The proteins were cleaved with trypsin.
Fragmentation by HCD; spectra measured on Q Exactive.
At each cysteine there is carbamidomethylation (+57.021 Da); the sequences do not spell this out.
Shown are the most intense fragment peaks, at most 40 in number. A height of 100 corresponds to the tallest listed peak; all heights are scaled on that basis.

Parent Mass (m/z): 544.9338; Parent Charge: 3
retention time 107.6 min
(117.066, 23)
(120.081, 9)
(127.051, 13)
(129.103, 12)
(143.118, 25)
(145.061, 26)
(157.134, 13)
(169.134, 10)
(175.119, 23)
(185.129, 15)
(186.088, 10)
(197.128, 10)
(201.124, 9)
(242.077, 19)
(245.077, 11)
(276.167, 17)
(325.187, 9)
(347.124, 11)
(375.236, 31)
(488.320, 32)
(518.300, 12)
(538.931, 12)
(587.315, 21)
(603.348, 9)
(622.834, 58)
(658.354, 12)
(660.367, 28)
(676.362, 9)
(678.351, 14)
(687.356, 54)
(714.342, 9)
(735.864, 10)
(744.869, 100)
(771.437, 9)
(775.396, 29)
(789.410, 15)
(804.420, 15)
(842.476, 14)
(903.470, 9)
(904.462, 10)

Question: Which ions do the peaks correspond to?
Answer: 117.07 a2, 127.05 b2-H2O, 145.06 b2, 175.12 y1, 201.12 int IS, 242.08 b3-H2O, 245.08 int DE, 375.24 y3, 488.32 y4, 538.93 prec-H2O+++, 587.32 y10++, 603.35 y5, 622.83 y11++, 660.37 y6, 678.35 y12-H2O++, 687.36 y12++, 735.86 y13-H2O++, 744.87 y13++, 775.40 y7

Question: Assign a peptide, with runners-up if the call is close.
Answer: GSDEARLEN[+0.9840]GDISLR (confidence 0.99)

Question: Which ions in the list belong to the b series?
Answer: b2.

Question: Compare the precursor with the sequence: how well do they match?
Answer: The m/z calculates to 544.9323, so the error is +2.7 ppm.

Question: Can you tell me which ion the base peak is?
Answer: The signal at m/z 744.869 corresponds to y13++, namely the last 13 residues (DEARLENGDISLR), charge 2+.